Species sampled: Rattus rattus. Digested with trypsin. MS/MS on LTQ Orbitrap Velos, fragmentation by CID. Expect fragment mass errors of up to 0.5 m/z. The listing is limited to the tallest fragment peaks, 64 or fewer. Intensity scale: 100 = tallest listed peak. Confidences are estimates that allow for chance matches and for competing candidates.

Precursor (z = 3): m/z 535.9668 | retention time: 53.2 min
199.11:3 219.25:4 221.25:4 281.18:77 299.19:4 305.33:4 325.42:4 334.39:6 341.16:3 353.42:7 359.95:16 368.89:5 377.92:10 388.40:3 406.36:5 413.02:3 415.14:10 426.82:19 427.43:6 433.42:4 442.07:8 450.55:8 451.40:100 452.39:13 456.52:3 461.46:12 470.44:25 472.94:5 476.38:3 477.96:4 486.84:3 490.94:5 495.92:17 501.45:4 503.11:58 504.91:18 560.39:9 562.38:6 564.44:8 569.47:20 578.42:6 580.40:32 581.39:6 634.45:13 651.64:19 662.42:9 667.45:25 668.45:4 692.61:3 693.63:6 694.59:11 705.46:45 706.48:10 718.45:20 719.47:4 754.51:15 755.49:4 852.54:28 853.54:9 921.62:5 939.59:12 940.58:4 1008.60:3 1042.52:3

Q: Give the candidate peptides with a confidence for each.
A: {"(+304.21)-TLDAFSSEK(+304.21)": 0.99}

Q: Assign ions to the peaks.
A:
  334.39 y3++
  353.42 b4++
  377.92 y4++
  406.36 b1+
  426.82 b5++
  433.42 y1-H2O+
  451.40 y1+
  452.39 y1+ isotope
  461.46 b6-H2O++
  470.44 b6++
  486.84 y6++
  501.45 b2-H2O+
  504.91 b7-H2O++
  562.38 y2-H2O+
  569.47 b8-H2O++
  578.42 b8++
  580.40 y2+
  581.39 y2+ isotope
  634.45 b3+
  667.45 y3+
  668.45 y3+ isotope
  705.46 b4+
  706.48 b4+ isotope
  754.51 y4+
  755.49 y4+ isotope
  852.54 b5+
  853.54 b5+ isotope
  939.59 b6+
  940.58 b6+ isotope
  1008.60 b7-H2O+

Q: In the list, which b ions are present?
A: b1, b3, b4, b5, b6 and b8.

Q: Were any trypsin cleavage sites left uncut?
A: No missed sites.

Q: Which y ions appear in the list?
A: y1, y2, y3, y4 and y6.

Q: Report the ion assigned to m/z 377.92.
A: m/z 377.92 represents y4++, namely the last 4 residues (SSEK), charge 2+.